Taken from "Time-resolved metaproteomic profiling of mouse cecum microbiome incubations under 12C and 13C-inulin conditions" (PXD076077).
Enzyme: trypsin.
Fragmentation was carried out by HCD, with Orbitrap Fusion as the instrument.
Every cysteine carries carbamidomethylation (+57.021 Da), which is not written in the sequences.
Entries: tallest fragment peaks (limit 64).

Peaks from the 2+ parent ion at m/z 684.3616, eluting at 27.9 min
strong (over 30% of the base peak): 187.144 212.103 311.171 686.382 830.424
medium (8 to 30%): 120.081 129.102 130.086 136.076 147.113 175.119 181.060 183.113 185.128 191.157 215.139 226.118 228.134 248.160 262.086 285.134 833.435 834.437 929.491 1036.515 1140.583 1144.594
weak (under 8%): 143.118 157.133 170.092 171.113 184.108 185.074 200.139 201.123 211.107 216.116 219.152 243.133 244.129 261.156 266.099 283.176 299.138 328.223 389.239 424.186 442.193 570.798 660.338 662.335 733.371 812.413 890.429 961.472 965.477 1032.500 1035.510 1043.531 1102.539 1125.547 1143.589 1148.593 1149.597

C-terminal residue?
Lysine, i.e. K.

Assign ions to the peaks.
y1-H2O at 129.102 | y1-NH3 at 130.086 | y1 at 147.113 | a2 at 200.139 | b2-NH3 at 211.107 | b2 at 228.134 | internal PNV at 311.171 | y3 at 389.239 | internal PATGD at 442.193 | y11 2+ at 570.798 | y6 at 662.335 | y7 at 733.371 | y8-H2O at 812.413 | y8 at 830.424 | y9 at 929.491 | b10-H2O at 961.472 | y10 at 1043.531 | y11 at 1140.583

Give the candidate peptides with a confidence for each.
{"LNPNVPATGDLEK": "99%"}

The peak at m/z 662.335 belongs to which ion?
Identity of m/z 662.335: y6 - the last 6 residues (TGDLEK), charge 1+.